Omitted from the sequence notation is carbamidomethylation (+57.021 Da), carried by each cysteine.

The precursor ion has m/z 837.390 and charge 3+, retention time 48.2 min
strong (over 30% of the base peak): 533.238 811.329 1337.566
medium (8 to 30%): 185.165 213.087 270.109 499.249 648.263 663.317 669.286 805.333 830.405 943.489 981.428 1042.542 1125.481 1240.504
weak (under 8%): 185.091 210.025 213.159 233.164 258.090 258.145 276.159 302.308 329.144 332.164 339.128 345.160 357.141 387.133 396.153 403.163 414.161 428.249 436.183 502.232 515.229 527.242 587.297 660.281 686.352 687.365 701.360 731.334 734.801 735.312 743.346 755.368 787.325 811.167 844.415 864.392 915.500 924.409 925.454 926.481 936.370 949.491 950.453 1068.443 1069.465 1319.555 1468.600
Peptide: VLECLASGIVMPDGSGIYDPCEK (confident)
Elemental formula: C107H172N26O37S3; Calculated mass: 2509.1539 Da; Bonds covered: 16 of 22; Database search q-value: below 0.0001; From protein: Interleukin enhancer-binding factor 3 (ILF3, Q12906); Position in protein: 275-297; Protein's organism: Homo sapiens; Residues the ladder does not order: V1-L2, E3-C4, L5-A6, S7-G8, G14-S15, E22-K23
Marked peaks: 533.238: y4+, 1337.566: y12+, 811.329: y6+, 669.286: y12++, 943.489: b9+, 981.428: y8+, 830.405: b8+, 1125.481: y10+, 648.263: y5+, 213.087: internal PD, 270.109: internal PDG, 185.165: a2+, 1240.504: y11+, 213.159: b2+, 258.090: internal PC, 527.242: internal PDGSGI, 660.281: y12-H2O++, 686.352: b6+, 258.145: y2-H2O+, 387.133: internal PCE, 734.801: y13++, 924.409: y7+, 1319.555: y12-H2O+, 436.183: y3+, 357.141: internal PDGS, 1468.600: y13+, 345.160: internal CLA, 502.232: b4+, 276.159: y2+, 755.368: b7-H2O+, 185.091: internal PD-CO, 403.163: internal LEC, 515.229: y4-H2O+, 414.161: internal PDGSG, 915.500: a9+

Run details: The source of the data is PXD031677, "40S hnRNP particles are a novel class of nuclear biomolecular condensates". Sample origin: Homo sapiens. Proteolysis was carried out with trypsin.